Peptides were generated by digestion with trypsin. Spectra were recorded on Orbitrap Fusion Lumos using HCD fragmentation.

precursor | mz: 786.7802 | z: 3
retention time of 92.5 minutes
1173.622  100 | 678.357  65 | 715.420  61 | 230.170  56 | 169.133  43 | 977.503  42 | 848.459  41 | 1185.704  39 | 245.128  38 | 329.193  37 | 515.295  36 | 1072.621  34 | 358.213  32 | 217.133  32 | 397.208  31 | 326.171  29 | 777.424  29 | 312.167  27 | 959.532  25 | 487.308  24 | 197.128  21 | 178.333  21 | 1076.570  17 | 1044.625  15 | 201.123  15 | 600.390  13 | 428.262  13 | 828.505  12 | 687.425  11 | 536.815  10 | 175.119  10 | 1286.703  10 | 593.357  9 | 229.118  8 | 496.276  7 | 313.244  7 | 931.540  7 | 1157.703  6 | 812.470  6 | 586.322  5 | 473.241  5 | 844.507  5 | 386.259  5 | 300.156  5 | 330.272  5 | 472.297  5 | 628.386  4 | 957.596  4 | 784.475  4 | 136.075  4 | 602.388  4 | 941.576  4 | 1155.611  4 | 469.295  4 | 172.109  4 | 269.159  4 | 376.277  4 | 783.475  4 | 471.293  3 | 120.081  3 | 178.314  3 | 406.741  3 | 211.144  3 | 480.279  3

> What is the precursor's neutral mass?
Using (m/z − 1.00728) × 3, the mass is 2357.319 Da.

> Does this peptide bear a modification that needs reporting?
Yes. On the peptide: a TMT 6/10/11-plex tag on K4.

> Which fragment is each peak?
120.081 → Imm-F
136.075 → Imm-Y
169.133 → PV-CO internal
175.119 → y1
197.128 → PV internal
201.123 → a2
211.144 → LP internal
217.133 → PF-CO internal
229.118 → b2
230.170 → whole tag
245.128 → PF internal
300.156 → VEA internal
312.167 → y3-NH3
326.171 → PVE internal
329.193 → y3
358.213 → b4++
397.208 → PVEA internal
406.741 → b5++
428.262 → y4
469.295 → EK(+229.16)-H2O internal
471.293 → PFLL internal
480.279 → b6++
487.308 → EK(+229.16) internal
496.276 → PVEAV internal
515.295 → y5
536.815 → b7++
593.357 → b8++
600.390 → LEK(+229.16) internal
602.388 → K(+229.16)PF internal
678.357 → y6
687.425 → a4
715.420 → b4
777.424 → y7
784.475 → a5
812.470 → b5
848.459 → y8
931.540 → a6
959.532 → b6
977.503 → y9
1044.625 → a7
1072.621 → b7
1076.570 → y10
1155.611 → y11-H2O
1173.622 → y11
1185.704 → b8
1286.703 → y12

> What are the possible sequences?
DLEK(+229.16)PFLLPVEAVYSVPGR (99%)

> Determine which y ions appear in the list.
y1, y3, y4, y5, y6, y7, y8, y9, y10, y11 and y12.

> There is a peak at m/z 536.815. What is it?
The ion b7++ accounts for m/z 536.815: the first 7 residues (DLEKPFL), charge 2+.

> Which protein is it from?
Elongation factor Tu, mitochondrial (TUFM, P49411), residues 256 to 274.

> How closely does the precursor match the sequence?
Calculated m/z: 786.7805; error: -0.4 ppm.